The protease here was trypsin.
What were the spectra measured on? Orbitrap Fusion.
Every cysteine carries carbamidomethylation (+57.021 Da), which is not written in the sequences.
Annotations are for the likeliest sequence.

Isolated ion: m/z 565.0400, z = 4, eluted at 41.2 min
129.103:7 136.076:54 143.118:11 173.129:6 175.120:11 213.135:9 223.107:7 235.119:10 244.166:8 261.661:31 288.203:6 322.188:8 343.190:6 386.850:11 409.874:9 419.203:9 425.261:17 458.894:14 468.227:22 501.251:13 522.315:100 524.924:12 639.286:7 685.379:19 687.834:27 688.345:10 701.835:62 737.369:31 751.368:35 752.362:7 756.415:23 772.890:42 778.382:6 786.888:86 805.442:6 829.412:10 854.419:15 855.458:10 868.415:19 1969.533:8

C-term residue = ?
It is arginine (R).

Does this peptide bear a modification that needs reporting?
None.

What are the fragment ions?
m/z 175.120: y(1)+ +R
m/z 288.203: y(2)+ +L
m/z 425.261: y(3)+ +H
m/z 213.135: y(3)++
m/z 522.315: y(4)+ +P
m/z 261.661: y(4)++
m/z 685.379: y(5)+ +Y
m/z 343.190: y(5)++
m/z 756.415: y(6)+ +A
m/z 639.286: b(5)+
m/z 386.850: b(9)+++
m/z 419.203: b(10)+++ +P
m/z 701.835: b(11)++ +F
m/z 468.227: b(11)+++
m/z 751.368: b(12)++ +V
m/z 501.251: b(12)+++
m/z 786.888: b(13)++ +A
m/z 524.924: b(13)+++
m/z 868.415: b(14)++ +Y
m/z 235.119: int(PH)
m/z 136.076: imm. Y

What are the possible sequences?
SRHEEHERPPFVAYPHLR - firm, 99%

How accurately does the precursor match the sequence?
From the calculated m/z, 565.0398, an error of +0.4 ppm follows.

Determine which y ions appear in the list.
y1, y2, y3, y4, y5 and y6.

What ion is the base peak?
m/z 522.315 is assigned as y(4)+, that is, the last 4 residues (PHLR), charge 1+.

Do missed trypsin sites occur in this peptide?
The missed-cleavage count is 1, with no cut after R2.